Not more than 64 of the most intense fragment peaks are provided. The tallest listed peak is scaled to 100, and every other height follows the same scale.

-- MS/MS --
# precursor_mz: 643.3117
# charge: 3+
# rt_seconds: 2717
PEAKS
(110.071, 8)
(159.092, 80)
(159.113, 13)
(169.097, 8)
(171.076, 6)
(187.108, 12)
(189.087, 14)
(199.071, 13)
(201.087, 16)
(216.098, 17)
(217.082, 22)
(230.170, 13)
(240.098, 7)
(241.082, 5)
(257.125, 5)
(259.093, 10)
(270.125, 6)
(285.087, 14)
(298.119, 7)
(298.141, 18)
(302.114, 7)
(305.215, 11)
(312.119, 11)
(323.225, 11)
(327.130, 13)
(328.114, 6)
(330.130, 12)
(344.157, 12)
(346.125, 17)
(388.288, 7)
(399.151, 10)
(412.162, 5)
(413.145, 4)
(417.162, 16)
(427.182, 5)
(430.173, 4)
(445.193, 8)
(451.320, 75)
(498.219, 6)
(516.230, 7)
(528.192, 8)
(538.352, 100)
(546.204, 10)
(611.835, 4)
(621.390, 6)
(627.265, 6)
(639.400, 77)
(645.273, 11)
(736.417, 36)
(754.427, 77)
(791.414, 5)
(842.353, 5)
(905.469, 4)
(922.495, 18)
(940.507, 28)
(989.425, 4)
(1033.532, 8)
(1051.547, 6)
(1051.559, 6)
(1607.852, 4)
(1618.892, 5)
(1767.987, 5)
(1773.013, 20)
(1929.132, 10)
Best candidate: VSEEAESQQWDTSK(+304.21) (confidence 0.99)
PTMs: a TMTpro tag on K14; Intensity explained: 80%; Measured neutral mass: 1926.913 Da; Order not fixed by the main ion series: V1-S2, S7-Q9
What each peak is:
159.092  imm(W)
159.113  a2
169.097  b2-H2O
171.076  int. TS-H2O
187.108  b2
189.087  int. TS
199.071  int. SE-H2O
201.087  int. EA
216.098  int. SQ
217.082  int. SE
241.082  int. EE-H2O
257.125  int. QQ
259.093  int. EE
298.141  b3-H2O
302.114  int. WD
305.215  cleaved tag
312.119  int. EEA-H2O
328.114  int. SEE-H2O
330.130  int. EEA
344.157  int. SQQ
346.125  int. SEE
417.162  int. SEEA
427.182  b4-H2O
430.173  int. QWD
445.193  b4
451.320  y1
498.219  b5-H2O
516.230  b5
538.352  y2
621.390  y3-H2O
627.265  b6-H2O
639.400  y3
645.273  b6
736.417  y4-H2O
754.427  y4
842.353  b8-H2O
922.495  y5-H2O
940.507  y5
1051.547  y6-NH3

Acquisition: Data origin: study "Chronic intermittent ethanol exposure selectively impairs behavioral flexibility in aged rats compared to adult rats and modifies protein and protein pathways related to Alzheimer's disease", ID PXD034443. The origin of the sample is Rattus norvegicus. The sample was digested using trypsin. Instrument: Q Exactive HF.